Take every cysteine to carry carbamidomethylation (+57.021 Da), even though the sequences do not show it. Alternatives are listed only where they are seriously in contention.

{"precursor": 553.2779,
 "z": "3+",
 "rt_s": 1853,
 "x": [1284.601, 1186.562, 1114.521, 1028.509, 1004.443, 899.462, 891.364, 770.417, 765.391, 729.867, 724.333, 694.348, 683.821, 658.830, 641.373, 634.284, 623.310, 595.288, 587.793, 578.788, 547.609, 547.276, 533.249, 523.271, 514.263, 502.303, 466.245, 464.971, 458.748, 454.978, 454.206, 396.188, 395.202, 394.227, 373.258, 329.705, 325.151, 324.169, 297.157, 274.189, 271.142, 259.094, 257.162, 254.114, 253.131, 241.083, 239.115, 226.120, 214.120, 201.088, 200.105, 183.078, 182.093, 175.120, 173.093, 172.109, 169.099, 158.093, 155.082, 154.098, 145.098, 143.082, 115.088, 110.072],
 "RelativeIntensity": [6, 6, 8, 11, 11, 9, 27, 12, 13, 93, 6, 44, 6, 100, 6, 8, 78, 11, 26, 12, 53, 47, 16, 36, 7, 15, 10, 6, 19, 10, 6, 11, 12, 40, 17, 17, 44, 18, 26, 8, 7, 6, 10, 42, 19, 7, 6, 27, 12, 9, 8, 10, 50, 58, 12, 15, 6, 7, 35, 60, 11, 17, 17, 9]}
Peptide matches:
1) QAAAAAEEEEREVVR (confidence 0.99)
Calculated mass: 1656.8067 Da; Explained intensity: 80%; Protein match: TBC1 domain family member 25 (TBC1D25, Q3MII6); Organism: Homo sapiens; Precursor neutral mass: 1656.812 Da; Stretches of unproven order: none
Peak identities: 175.12 is y1, 274.19 is y2, 373.26 is y3, 502.30 is y4, 329.71 is y5(2+), 394.23 is y6(2+), 458.75 is y7(2+), 523.27 is y8(2+), 587.79 is y9(2+), 623.31 is y10(2+), 658.83 is y11(2+), 694.35 is y12(2+), 729.87 is y13(2+), 765.39 is y14(2+), 200.11 is b2, 271.14 is b3, 158.09 is y1-NH3, 257.16 is y2-NH3, 641.37 is y5-NH3, 770.42 is y6-NH3, 899.46 is y7-NH3, 1028.51 is y8-NH3, 514.26 is y8-H2O(2+), 578.79 is y9-H2O(2+), 182.09 is b2-H2O, 183.08 is b2-NH3, 253.13 is b3-H2O, 254.11 is b3-NH3, 324.17 is b4-H2O, 325.15 is b4-NH3, 395.20 is b5-H2O, 396.19 is b5-NH3, 466.25 is b6-H2O, 595.29 is b7-H2O, 724.33 is b8-H2O, 634.28 is b12-H2O(2+), 683.82 is b13-H2O(2+), 172.11 is a2, 547.28 is precursor-H2O(3+), 547.61 is precursor-NH3(3+), 115.09 is int. AA-CO, 143.08 is int. AA, 173.09 is int. AE-CO, 201.09 is int. AE, 214.12 is int. AAA, 241.08 is int. EE-H2O, 259.09 is int. EE

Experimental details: In terms of species, the sample is from Homo sapiens. For these spectra the fragmentation method was HCD.